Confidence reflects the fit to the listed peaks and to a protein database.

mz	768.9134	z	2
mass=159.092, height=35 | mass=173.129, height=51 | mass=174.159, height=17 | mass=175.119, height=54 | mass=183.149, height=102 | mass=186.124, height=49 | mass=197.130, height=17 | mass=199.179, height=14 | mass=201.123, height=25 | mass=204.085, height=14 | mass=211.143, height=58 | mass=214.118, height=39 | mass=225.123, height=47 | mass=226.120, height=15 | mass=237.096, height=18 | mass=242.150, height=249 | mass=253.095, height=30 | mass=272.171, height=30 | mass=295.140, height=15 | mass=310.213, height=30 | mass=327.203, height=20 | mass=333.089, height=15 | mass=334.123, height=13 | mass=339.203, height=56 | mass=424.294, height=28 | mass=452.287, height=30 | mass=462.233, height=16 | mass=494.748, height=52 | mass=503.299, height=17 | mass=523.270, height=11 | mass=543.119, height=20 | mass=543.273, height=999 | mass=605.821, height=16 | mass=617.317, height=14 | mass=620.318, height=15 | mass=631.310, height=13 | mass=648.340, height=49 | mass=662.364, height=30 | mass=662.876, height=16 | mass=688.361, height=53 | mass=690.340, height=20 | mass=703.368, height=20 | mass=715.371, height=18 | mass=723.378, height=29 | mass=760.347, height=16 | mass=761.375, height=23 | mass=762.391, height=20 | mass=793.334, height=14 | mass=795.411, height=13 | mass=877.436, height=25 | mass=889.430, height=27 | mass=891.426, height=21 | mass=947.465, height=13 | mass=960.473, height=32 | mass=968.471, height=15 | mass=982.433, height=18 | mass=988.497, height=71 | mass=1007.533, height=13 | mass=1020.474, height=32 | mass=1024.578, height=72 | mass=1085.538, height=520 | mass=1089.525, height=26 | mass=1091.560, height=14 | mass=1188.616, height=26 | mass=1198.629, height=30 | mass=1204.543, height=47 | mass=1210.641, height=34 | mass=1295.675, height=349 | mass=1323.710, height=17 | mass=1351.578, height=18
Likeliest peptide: LQPLPPEC[+57.0215]VGSAIR
ID confidence: almost certain
Also possible: none close
Modified residues: carbamidomethylation on C8 | Calculated monoisotopic mass: 1535.8130 Da | Intensity explained: 70% | Bond coverage: 9 of 13 | Neutral mass: 1535.812 Da | Stretches of unproven order: L1-Q2, C8-V9, S11-I13
Ions assigned:
175.12: y1
503.30: y5
762.39: y7
891.43: y8
988.50: y9
494.75: y9^2
1085.54: y10
543.27: y10^2
1198.63: y11
1295.68: y12
648.34: y12^2
242.15: b2
339.20: b3
452.29: b4
1091.56: b10
703.37: y13-H2O^2
225.12: b2-NH3
424.29: a4
183.15: internal PL-CO
211.14: internal PL
226.12: internal QP

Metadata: The sample comes from Cricetulus griseus. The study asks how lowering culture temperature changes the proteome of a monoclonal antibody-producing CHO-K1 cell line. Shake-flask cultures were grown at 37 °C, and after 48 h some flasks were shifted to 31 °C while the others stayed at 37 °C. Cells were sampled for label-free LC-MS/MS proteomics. Conditions of this sample: strain: CHO-K1 (monoclonal antibody producing); material: cells; medium: SFM-II; treatment: 37 °C (no shift). Digestion was done with trypsin. Instrument used: Orbitrap Eclipse. Fragmentation used: HCD.